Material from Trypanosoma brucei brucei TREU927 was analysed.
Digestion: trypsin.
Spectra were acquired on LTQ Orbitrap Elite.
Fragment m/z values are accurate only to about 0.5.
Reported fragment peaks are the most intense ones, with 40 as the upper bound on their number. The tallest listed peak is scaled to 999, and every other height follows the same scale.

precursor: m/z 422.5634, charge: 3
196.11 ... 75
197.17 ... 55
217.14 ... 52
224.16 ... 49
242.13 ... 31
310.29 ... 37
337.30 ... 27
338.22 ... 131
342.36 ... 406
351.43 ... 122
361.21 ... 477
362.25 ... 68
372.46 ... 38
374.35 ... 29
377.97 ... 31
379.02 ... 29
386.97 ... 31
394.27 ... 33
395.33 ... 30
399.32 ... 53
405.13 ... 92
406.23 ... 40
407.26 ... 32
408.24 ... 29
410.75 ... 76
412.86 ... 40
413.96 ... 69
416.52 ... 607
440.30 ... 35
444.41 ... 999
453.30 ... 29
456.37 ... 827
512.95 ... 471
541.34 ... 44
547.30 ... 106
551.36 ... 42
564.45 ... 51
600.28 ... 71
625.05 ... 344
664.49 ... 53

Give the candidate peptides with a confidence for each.
* QILGGLHADWR	99%

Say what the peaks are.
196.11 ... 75 [none]
197.17 ... 55 [none]
217.14 ... 52 [none]
224.16 ... 49 [b2-H2O]
242.13 ... 31 [b2]
310.29 ... 37 [none]
337.30 ... 27 [none]
338.22 ... 131 [b3-NH3]
342.36 ... 406 [y9^3 or y5^2]
351.43 ... 122 [b7-H2O^2]
361.21 ... 477 [y2]
362.25 ... 68 [y2 iso1]
372.46 ... 38 [none]
374.35 ... 29 [none]
377.97 ... 31 [none]
379.02 ... 29 [none]
386.97 ... 31 [none]
394.27 ... 33 [b4-H2O]
395.33 ... 30 [none]
399.32 ... 53 [y6^2]
405.13 ... 92 [none]
406.23 ... 40 [none]
407.26 ... 32 [none]
408.24 ... 29 [none]
410.75 ... 76 [none]
412.86 ... 40 [none]
413.96 ... 69 [none]
416.52 ... 607 [prec-H2O^3]
440.30 ... 35 [none]
444.41 ... 999 [b9-H2O^2]
453.30 ... 29 [b9^2]
456.37 ... 827 [y8^2]
512.95 ... 471 [y9^2]
541.34 ... 44 [none]
547.30 ... 106 [y4]
551.36 ... 42 [none]
564.45 ... 51 [none]
600.28 ... 71 [none]
625.05 ... 344 [none]
664.49 ... 53 [none]

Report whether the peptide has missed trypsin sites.
Missed cleavages: none.

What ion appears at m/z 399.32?
That peak, m/z 399.32, is y6^2: the last 6 residues (LHADWR), charge 2+.